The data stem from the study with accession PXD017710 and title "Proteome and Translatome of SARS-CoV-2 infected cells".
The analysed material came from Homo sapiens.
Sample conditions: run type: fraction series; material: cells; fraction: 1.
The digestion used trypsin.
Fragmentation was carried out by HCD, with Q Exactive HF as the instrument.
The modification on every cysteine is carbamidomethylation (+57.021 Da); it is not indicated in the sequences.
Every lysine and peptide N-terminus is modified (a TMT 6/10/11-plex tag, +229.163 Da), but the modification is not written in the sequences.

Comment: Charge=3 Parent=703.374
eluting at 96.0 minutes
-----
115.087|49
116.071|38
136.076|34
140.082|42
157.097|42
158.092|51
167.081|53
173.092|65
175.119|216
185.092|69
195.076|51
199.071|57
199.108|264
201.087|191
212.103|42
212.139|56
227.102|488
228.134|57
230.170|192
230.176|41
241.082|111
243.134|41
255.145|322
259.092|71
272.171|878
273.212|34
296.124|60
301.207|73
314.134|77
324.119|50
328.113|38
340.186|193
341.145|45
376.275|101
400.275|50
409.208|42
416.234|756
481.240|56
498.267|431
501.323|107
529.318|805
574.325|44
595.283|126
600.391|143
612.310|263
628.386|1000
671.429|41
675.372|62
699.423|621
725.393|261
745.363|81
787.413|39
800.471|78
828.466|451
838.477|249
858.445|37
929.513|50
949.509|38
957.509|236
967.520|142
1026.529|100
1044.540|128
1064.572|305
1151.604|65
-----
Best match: ADLVAEESPELLNPEPR, firm
Mods: only the fixed ones
Calculated monoisotopic mass: 2107.1000 Da
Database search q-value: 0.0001
Protein: Zinc transporter ZIP4 (SLC39A4, Q6P5W5)
Residues: 471-487
Peak identities: 157.097 internal SP-CO, 158.092 y1-NH3, 167.081 internal SP-H2O, 173.092 internal AE-CO, 175.119 y1, 185.092 internal SP, 199.108 internal PE-CO, 201.087 internal AE, 212.103 internal NP, 227.102 internal PE, 228.134 internal LN, 230.170 tag ion, 241.082 internal EE-H2O, 243.134 internal EL, 255.145 y2-NH3, 259.092 internal EE, 272.171 y2, 273.212 a1, 296.124 internal ESP-H2O, 301.207 b1, 314.134 internal ESP, 340.186 internal PEL, 341.145 internal NPE, 416.234 b2, 481.240 y4-NH3, 498.267 y4, 501.323 a3, 529.318 b3, 595.283 y5-NH3, 600.391 a4, 612.310 y5, 628.386 b4, 671.429 a5, 699.423 b5, 725.393 y6, 800.471 a6, 828.466 b6, 838.477 y7, 929.513 a7, 949.509 y8-H2O, 957.509 b7, 967.520 y8, 1026.529 b8-H2O, 1044.540 b8, 1064.572 y9, 1151.604 y10